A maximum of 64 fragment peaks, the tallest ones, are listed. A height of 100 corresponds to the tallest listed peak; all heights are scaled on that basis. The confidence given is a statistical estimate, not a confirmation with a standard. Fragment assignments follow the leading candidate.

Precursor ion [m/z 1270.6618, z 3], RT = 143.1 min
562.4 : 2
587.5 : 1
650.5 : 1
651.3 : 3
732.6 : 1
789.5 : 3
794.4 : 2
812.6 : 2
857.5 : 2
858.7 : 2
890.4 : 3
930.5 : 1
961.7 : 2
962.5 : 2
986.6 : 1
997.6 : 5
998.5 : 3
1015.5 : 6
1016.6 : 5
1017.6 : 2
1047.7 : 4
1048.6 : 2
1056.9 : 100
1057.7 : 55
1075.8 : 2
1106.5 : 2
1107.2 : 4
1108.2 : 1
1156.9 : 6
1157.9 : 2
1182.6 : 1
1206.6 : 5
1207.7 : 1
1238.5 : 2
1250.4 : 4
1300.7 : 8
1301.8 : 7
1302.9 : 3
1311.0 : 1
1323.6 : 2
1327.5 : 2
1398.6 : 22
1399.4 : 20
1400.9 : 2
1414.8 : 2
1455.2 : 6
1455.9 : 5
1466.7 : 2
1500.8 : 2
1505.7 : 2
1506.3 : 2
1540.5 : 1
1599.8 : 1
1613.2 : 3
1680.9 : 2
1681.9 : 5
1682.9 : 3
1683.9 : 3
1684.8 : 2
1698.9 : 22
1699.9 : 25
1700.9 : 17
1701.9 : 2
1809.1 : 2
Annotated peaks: {"562.4": "y3", "789.5": "y6", "890.4": "y7", "961.7": "y8", "962.5": "y8 isotope", "1015.5": "b10", "1016.6": "b10 isotope", "1047.7": "y20-18^2", "1056.9": "y20^2", "1156.9": "y22^2", "1300.7": "y11", "1301.8": "y11 isotope", "1398.6": "y27^2", "1500.8": "y13", "1505.7": "y29^2", "1698.9": "b17", "1699.9": "b17 isotope"}
Leading candidate: GEETGIDVTLPTGEVTVPGVSGDVSLPEIATGGLEGK[TMT6plex] (prob. 0.90)
PTMs: a TMT 6/10/11-plex tag on K37; Calculated monoisotopic mass: 3808.9673 Da; Error: -1.0 ppm; Matched intensity: 53%; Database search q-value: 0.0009; From protein: Neuroblast differentiation-associated protein AHNAK (AHNAK, Q09666); Protein positions: 446-482; Observed mass: 3808.964 Da; Order taken from the database: G1-V8, T9-L10, P11-V15, T16-V17, P18-V24, S25-L26, P27-I29, G32-L34, E35-K37

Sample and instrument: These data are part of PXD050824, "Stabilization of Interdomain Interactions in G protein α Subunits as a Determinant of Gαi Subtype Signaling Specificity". Origin (species): Homo sapiens. The protein sample was treated with trypsin for digestion. Fragment spectra were generated by CID and measured on Orbitrap Fusion. Fragment m/z values are accurate only to about 0.5.